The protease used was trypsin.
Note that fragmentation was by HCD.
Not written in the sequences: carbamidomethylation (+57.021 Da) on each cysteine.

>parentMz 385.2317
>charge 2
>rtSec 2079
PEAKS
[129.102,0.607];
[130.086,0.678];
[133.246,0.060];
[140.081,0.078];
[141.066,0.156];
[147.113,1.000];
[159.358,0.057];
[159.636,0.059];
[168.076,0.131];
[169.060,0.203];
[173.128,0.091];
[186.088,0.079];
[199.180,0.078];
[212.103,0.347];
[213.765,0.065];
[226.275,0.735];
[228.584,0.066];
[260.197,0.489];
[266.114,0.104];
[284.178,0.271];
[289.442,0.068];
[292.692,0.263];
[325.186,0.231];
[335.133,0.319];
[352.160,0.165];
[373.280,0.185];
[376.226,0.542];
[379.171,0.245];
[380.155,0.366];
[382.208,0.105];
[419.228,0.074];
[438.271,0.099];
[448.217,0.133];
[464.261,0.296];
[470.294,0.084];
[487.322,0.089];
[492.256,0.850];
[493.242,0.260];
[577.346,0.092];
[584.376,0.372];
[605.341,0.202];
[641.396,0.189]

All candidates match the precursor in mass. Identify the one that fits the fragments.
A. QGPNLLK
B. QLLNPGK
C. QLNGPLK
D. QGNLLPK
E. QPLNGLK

Answer: A

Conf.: 99%
Matched peaks:
* 147.113 = y1+
* 260.197 = y2+
* 373.280 = y3+
* 487.322 = y4+
* 584.376 = y5+
* 292.692 = y5++
* 641.396 = y6+
* 186.088 = b2+
* 129.102 = y1-H2O+
* 130.086 = y1-NH3+
* 470.294 = y4-NH3+
* 284.178 = y5-NH3++
* 168.076 = b2-H2O+
* 169.060 = b2-NH3+
* 266.114 = b3-NH3+
* 379.171 = b4-H2O+
* 380.155 = b4-NH3+
* 492.256 = b5-H2O+
* 493.242 = b5-NH3+
* 605.341 = b6-H2O+
* 376.226 = p-H2O++
* 212.103 = int. PN
* 325.186 = int. PNL
* 382.208 = int. GPNL
* 438.271 = int. PNLL